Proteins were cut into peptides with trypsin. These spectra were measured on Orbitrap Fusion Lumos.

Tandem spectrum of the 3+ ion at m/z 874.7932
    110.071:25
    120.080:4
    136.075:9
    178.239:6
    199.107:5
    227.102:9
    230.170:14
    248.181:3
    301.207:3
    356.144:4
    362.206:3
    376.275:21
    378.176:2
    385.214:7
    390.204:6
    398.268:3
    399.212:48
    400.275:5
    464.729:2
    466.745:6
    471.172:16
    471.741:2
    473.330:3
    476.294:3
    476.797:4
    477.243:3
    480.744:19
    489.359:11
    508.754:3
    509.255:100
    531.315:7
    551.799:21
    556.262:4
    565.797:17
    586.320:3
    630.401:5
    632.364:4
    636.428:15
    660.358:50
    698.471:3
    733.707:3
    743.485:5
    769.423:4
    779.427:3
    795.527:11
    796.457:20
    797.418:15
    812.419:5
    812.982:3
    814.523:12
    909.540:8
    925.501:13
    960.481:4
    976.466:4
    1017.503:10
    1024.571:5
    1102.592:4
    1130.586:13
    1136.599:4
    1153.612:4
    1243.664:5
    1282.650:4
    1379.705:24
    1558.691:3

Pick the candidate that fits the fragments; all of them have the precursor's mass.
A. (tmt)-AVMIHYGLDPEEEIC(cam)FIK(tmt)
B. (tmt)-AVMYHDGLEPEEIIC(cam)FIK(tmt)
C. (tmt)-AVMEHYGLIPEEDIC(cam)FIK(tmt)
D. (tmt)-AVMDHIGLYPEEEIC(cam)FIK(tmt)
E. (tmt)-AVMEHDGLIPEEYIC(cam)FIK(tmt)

(C)
Counting the matched b and y ions gives 8 for A, 8 for B, 22 for C, 8 for D and 11 for E.

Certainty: 0.99
Fragment assignments:
* 110.071 = H immonium
* 120.080 = F immonium
* 136.075 = Y immonium
* 199.107 = int(PE-28)
* 227.102 = int(PE)
* 230.170 = intact tag
* 301.207 = b1
* 356.144 = int(PEE)
* 376.275 = y1
* 390.204 = b5-18^2
* 399.212 = b5^2
* 400.275 = b2
* 471.172 = int(PEED)
* 471.741 = b6-18^2
* 480.744 = b6^2
* 489.359 = y2
* 509.255 = b7^2
* 531.315 = b3
* 565.797 = b8^2
* 632.364 = a4
* 636.428 = y3
* 660.358 = b4
* 769.423 = a5
* 779.427 = y4-17
* 796.457 = y4
* 797.418 = b5
* 909.540 = y5
* 960.481 = b6
* 1017.503 = b7
* 1024.571 = y6
* 1102.592 = a8
* 1130.586 = b8
* 1153.612 = y7
* 1243.664 = b9
* 1282.650 = y8
* 1379.705 = y9